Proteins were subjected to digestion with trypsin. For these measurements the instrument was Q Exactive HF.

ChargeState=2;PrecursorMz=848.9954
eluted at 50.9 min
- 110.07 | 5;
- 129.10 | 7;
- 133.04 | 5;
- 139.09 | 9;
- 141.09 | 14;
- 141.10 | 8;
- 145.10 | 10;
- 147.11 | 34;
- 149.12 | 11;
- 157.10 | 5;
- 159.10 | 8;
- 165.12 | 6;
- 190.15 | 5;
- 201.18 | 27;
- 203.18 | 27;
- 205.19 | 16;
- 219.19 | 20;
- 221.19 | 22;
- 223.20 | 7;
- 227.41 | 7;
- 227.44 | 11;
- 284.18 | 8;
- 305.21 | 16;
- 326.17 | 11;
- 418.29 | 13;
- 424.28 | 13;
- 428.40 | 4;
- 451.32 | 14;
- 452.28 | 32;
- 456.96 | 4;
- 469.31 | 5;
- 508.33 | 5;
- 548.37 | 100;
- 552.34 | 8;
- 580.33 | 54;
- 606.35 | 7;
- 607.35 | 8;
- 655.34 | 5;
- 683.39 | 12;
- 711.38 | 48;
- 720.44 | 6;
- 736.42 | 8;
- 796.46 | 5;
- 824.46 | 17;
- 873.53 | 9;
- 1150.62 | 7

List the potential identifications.
[+304.2054]-FQMIPLDPK[+304.2054]
Confidence: very strong

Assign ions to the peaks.
y_2 548.37; b_2 580.33; b_3 711.38; b_1 452.28; b_4 824.46; intact tag 305.21; y_1 451.32; a_1 424.28; a_3 683.39; int PLD 326.17; y_5 873.53; a_2 552.34; a_4 796.46

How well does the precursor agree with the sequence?
By calculation the m/z is 848.9994, which means an error of -4.8 ppm.